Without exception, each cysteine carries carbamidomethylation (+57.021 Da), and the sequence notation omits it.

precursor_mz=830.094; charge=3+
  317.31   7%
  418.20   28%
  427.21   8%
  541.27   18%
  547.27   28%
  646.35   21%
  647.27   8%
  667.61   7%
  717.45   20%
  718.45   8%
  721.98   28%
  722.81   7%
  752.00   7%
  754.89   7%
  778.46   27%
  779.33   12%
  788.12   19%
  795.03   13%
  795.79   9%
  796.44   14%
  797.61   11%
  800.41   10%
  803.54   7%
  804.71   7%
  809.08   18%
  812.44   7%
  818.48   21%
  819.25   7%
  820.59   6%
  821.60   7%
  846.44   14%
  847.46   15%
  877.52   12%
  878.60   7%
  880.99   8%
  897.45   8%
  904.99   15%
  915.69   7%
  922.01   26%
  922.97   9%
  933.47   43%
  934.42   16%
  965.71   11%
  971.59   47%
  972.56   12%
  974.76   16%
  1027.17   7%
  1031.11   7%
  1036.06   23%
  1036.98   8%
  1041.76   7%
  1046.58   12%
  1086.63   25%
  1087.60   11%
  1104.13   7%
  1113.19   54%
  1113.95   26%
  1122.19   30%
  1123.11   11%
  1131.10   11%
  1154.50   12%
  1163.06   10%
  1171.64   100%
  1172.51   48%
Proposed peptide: ILAENPGTTGSLGCAISEAVETAVK (99%)
Modified residues: only the fixed ones | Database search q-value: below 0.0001
Annotated peaks: 317.31 y3+; 418.20 y4+; 427.21 b4+; 541.27 b5+; 547.27 y5+; 646.35 y6+; 647.27 y6+ isotope; 717.45 y7+; 718.45 y7+ isotope; 721.98 b15++; 778.46 b16++ or b8-H2O+; 796.44 b8+ or y16++; 846.44 y8+; 877.52 b18-H2O++; 897.45 b9+ or y18++; 922.01 b19++; 933.47 y9+; 934.42 y9+ isotope; 971.59 b20++; 974.76 y20++; 1027.17 b21-H2O++; 1036.06 b21++; 1046.58 y10+; 1086.63 b22++; 1113.19 b23-H2O++; 1122.19 b23++; 1154.50 b12+; 1171.64 b24++

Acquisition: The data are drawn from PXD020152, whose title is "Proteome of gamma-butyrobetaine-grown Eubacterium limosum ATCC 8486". Sample from Eubacterium limosum. Recorded for this sample: strain: ATCC 8486; genome: CP019962.1; material: cells; treatment: gamma-butyrobetaine as growth substrate; dose: 50 mM; medium: defined anaerobic low salt medium. Enzyme used for proteolysis: trypsin. Acquisition instrument: Orbitrap Fusion. Expect fragment mass errors of up to 0.5 m/z.